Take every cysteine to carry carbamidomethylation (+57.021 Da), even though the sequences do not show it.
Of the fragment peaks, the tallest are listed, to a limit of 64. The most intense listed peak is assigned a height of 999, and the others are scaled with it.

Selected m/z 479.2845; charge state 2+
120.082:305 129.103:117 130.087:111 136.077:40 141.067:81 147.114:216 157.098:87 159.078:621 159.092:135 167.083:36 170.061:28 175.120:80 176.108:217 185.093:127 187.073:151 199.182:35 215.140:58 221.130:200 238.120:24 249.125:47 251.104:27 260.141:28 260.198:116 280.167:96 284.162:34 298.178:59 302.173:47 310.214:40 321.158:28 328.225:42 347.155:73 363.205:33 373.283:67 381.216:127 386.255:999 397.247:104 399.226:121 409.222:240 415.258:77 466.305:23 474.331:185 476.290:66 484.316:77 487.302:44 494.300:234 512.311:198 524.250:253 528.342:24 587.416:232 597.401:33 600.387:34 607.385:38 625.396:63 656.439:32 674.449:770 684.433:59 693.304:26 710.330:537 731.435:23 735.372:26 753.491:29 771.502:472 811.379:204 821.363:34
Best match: DAPSITLIK (0.99)
Modified residues: none
Chemical formula: C43H76N10O14
Share of listed intensity explained: 59%
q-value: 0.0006
Source protein: UDP-glucose 6-dehydrogenase (tuaD, Q1Q302)
Position in protein: 331-339
Precursor neutral mass: 956.554 Da
Marked peaks: 147.11 y1, 260.20 y2, 373.28 y3, 474.33 y4, 587.42 y5, 674.45 y6, 771.50 y7, 386.26 y7^2, 187.07 b2, 129.10 y1-18, 130.09 y1-17, 656.44 y6-18, 753.49 y7-18, 159.08 a2, 157.10 internal PS-28, 167.08 internal PS-18, 185.09 internal PS, 215.14 internal IT, 280.17 internal PSI-18, 284.16 internal SIT-18, 298.18 internal PSI, 302.17 internal SIT, 310.21 internal ITL-18, 328.23 internal ITL, 399.23 internal PSIT, 415.26 internal SITL, 512.31 internal PSITL, 625.40 internal PSITLI
Likely also present: FTWDAYR/2 at m/z 479.72, with 175.12 y1, 249.13 b2, 409.22 y3, 524.25 y4, 710.33 y5, 811.38 y6

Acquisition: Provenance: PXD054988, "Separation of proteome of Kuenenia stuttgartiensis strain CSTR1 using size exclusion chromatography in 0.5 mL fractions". The sample was sourced from Candidatus Kuenenia stuttgartensis. Experimental condition: run type: fraction series; strain: CSTR1; material: cell extract; extract: size exclusion fraction F3 (0.5 mL); fraction: F3. Protein digestion was performed with trypsin. Spectra were recorded on Orbitrap Fusion using HCD fragmentation.